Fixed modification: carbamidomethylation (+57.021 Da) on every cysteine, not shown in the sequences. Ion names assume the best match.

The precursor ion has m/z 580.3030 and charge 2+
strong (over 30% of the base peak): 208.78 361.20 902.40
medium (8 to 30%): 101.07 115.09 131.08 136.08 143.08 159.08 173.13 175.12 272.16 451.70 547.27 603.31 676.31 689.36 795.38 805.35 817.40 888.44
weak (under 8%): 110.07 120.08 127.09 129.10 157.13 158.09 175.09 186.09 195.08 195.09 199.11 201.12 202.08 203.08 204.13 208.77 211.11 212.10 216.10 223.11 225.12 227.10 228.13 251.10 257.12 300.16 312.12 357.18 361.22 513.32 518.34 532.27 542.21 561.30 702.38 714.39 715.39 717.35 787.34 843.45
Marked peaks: {"y2+ +GK": 204.13, "y5+ +AQE": 532.27, "y6+ +A": 603.31, "y7+ +V": 702.38, "y8+ +D": 817.40, "y9+ +A": 888.44, "b2+ +SA": 159.08, "b3+ +I": 272.16, "y1-H2O+": 129.10, "a2+": 131.08, "imm Q": 101.07}
Call: SAIADVAAQEGK - 0.90
Modifications: none | Calculated monoisotopic mass: 1158.5881 Da | Share of listed intensity explained: 15% | Backbone bonds with an ion: 7 of 11

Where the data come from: Sample: Macrostomum lignano. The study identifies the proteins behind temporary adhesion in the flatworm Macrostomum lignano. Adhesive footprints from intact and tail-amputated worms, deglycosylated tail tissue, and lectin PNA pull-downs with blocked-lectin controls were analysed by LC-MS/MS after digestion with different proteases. Sample details: strain: DV1; material: tail tissue; extract: deglycosylated. The sample was digested using trypsin. Fragmentation was carried out by HCD, with Q Exactive as the instrument.